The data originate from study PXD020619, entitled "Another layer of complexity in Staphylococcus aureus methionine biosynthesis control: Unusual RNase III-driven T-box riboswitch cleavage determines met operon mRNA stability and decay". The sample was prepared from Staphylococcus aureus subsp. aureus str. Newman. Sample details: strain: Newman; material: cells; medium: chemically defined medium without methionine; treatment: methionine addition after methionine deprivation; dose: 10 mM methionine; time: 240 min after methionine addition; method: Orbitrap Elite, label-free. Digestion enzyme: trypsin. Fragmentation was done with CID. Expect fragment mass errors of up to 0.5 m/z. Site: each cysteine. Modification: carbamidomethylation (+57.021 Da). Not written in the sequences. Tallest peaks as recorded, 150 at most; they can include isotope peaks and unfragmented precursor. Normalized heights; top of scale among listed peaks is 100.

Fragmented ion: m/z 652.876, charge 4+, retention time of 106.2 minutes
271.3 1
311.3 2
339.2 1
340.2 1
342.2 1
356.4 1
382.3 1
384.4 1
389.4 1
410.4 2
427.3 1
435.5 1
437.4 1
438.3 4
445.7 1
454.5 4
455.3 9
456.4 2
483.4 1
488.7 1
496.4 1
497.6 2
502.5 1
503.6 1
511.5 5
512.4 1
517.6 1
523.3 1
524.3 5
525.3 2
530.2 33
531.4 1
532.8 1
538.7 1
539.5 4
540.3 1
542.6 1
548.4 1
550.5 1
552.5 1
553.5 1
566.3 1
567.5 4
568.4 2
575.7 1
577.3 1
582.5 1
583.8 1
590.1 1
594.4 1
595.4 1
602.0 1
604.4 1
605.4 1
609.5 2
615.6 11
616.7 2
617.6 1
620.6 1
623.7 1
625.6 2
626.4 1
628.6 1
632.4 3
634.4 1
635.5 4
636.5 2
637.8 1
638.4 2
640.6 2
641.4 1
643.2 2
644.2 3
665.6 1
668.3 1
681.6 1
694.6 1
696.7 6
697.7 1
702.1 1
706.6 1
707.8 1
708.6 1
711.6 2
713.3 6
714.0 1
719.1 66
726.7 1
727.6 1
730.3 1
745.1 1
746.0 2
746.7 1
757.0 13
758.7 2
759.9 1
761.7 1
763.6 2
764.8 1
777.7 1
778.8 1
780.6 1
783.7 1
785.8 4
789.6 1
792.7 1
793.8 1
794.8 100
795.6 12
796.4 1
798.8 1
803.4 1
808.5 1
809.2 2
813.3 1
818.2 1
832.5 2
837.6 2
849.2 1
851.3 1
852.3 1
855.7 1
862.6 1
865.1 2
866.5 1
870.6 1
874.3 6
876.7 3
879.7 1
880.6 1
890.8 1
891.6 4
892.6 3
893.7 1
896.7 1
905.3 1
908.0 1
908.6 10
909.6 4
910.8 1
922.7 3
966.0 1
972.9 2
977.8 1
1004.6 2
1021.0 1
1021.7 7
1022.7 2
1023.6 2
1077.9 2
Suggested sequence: VGNALPLQN[+0.9840]IPVGTVVHNIELKPGK
Estimated confidence: fair, 80%
Other possibilities: VGNALPLQ[+0.9840]NIPVGTVVHNIELKPGK, speculative, 15%
Localization is not certain.
Protein match: Large ribosomal subunit protein uL2 (rplB, A6QJ89)
Residues: 126-150
Protein's organism: Staphylococcus aureus
Neutral mass: 2607.475 Da
Fragment assignments under the best match: 794.8 = y15++, 719.1 = y20+++, 530.2 = y15+++, 908.6 = b9+ or y17++, 455.3 = b5+, 1021.7 = b10+, 696.7 = y13++, 438.3 = b5-NH3+, 891.6 = b9-NH3+, 892.6 = b9-NH3+ isotope, 746.0 = y14++, 1022.7 = b10+ isotope, 456.4 = b5+ isotope